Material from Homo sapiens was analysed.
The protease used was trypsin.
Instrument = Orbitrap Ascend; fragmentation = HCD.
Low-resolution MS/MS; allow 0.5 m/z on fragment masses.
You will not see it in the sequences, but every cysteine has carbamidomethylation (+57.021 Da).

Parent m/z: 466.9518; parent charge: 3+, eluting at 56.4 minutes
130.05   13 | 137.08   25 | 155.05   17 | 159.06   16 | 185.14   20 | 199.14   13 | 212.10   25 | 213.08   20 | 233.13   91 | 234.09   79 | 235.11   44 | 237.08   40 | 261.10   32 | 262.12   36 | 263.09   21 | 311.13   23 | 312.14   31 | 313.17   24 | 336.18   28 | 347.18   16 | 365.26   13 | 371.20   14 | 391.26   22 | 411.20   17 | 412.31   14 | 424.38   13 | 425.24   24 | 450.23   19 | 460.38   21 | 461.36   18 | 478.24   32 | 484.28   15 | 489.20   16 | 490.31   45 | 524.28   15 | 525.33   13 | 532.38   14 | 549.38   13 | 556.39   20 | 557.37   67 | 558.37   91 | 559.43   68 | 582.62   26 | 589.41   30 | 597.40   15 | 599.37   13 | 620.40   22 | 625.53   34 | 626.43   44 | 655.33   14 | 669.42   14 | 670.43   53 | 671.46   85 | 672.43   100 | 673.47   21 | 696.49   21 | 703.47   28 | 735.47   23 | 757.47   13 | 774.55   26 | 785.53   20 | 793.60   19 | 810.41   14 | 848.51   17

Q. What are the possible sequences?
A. K(+8)LDLFANVVHVK(+8)
Chance of being right: 0.99

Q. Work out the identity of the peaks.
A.
y1+ 155.05
y3+ 391.26
y4+ 490.31
y5+ 589.41
y6+ 703.47
y7+ 774.55
b3+ 365.26
b4+ 478.24
b5+ 625.53
b6+ 696.49
b7+ 810.41
b3-H2O+ 347.18
b4-H2O+ 460.38

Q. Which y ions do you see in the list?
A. y1, y3, y4, y5, y6 and y7.